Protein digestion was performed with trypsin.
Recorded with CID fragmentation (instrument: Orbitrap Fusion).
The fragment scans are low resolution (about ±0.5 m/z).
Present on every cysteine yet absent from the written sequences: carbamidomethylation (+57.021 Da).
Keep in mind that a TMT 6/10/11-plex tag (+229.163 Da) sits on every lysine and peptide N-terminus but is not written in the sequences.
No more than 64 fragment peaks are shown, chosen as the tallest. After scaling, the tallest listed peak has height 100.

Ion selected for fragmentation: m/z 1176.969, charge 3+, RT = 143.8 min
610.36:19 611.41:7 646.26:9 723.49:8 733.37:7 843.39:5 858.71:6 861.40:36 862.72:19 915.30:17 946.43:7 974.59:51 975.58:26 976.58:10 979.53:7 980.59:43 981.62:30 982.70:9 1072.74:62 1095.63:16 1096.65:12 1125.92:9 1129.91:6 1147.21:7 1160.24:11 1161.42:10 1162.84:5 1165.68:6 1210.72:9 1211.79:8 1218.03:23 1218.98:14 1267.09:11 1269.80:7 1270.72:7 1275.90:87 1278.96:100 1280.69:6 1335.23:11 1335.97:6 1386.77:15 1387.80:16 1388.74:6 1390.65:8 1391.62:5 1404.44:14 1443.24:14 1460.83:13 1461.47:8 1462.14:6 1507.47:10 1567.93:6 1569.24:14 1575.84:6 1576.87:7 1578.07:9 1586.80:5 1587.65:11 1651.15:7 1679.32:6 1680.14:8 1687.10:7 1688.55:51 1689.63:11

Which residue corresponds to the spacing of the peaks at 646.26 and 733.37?
Gap 87.11: serine (S), residue mass 87.03.

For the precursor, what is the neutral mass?
M = (m/z − 1.00728) × 3 = 3527.885 Da.

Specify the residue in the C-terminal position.
Lysine, K.

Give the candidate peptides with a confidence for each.
#1 QCGASQIPSIDSVELFKDDGTVISFK	confident, 99%

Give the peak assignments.
610.36  y3
611.41  y3 isotope
646.26  b4
723.49  y4
733.37  b5
843.39  b6-H2O
861.40  b6
974.59  b7
975.58  b7 isotope
980.59  y7
1095.63  y8
1096.65  y8 isotope
1129.91  y16++
1160.24  b17++
1210.72  y9
1211.79  y9 isotope
1218.03  b18++
1335.23  y20++
1386.77  b11
1387.80  b11 isotope
1567.93  y10
1586.80  y25++

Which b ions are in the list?
b4, b5, b6, b7, b11, b17 and b18.